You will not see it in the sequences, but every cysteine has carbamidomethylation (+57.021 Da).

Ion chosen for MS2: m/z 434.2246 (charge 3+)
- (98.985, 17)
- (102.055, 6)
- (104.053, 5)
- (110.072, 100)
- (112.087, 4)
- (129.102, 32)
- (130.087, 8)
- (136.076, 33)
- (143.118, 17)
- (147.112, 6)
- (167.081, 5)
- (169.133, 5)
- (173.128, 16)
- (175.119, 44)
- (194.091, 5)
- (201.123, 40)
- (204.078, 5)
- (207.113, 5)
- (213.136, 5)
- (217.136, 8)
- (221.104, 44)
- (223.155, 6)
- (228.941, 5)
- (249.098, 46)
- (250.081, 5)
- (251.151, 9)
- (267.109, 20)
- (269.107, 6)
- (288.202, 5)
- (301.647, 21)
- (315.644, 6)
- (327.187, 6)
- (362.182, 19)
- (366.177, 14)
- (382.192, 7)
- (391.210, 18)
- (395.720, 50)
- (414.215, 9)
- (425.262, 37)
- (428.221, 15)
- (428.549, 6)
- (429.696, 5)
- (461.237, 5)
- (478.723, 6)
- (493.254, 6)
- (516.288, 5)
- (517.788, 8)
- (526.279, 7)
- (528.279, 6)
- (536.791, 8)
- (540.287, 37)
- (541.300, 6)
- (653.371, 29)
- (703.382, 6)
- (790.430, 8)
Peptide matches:
* EHLMHLDHLR, very strong, 99%
Modifications: none | Molecular formula: C56H89N19O15S | Error: +1.0 ppm | Explained intensity: 60% | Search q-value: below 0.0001 | From protein: Protein translocase subunit SecA (secA, B8H392) | Measured neutral mass: 1299.652 Da | Residues the ladder does not order: none
Peak assignments:
- (98.985, 17) "n/a"
- (102.055, 6) "a1"
- (104.053, 5) "Imm-M"
- (110.072, 100) "Imm-H"
- (112.087, 4) "Imm-R-17"
- (129.102, 32) "n/a"
- (130.087, 8) "n/a"
- (136.076, 33) "n/a"
- (143.118, 17) "n/a"
- (147.112, 6) "n/a"
- (167.081, 5) "n/a"
- (169.133, 5) "n/a"
- (173.128, 16) "n/a"
- (175.119, 44) "y1"
- (194.091, 5) "n/a"
- (201.123, 40) "n/a"
- (204.078, 5) "n/a"
- (207.113, 5) "n/a"
- (213.136, 5) "y3(2+)"
- (217.136, 8) "n/a"
- (221.104, 44) "n/a"
- (223.155, 6) "int. HL-28"
- (228.941, 5) "n/a"
- (249.098, 46) "b2-18"
- (250.081, 5) "n/a"
- (251.151, 9) "int. HL"
- (267.109, 20) "b2"
- (269.107, 6) "int. MH"
- (288.202, 5) "y2"
- (301.647, 21) "n/a"
- (315.644, 6) "b5-18(2+)"
- (327.187, 6) "y5(2+)"
- (362.182, 19) "b3-18"
- (366.177, 14) "int. HLD"
- (382.192, 7) "int. HLM"
- (391.210, 18) "y9(3+)"
- (395.720, 50) "y6(2+)"
- (414.215, 9) "n/a"
- (425.262, 37) "y3"
- (428.221, 15) "precursor-18(3+)"
- (428.549, 6) "precursor-17(3+)"
- (429.696, 5) "b7-18(2+)"
- (461.237, 5) "y7(2+)"
- (478.723, 6) "n/a"
- (493.254, 6) "n/a"
- (516.288, 5) "n/a"
- (517.788, 8) "n/a"
- (526.279, 7) "n/a"
- (528.279, 6) "n/a"
- (536.791, 8) "n/a"
- (540.287, 37) "y4"
- (541.300, 6) "n/a"
- (653.371, 29) "y5"
- (703.382, 6) "n/a"
- (790.430, 8) "y6"

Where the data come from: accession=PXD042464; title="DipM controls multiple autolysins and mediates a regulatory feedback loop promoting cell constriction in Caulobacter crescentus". The sample was taken from Caulobacter vibrioides. Experimental condition: strain: NA1000 derivative; material: cells; extract: anti-FLAG co-immunoprecipitation after formaldehyde crosslinking. enzyme=trypsin. The measurements used Q Exactive Plus as the mass spectrometer and HCD for fragmentation.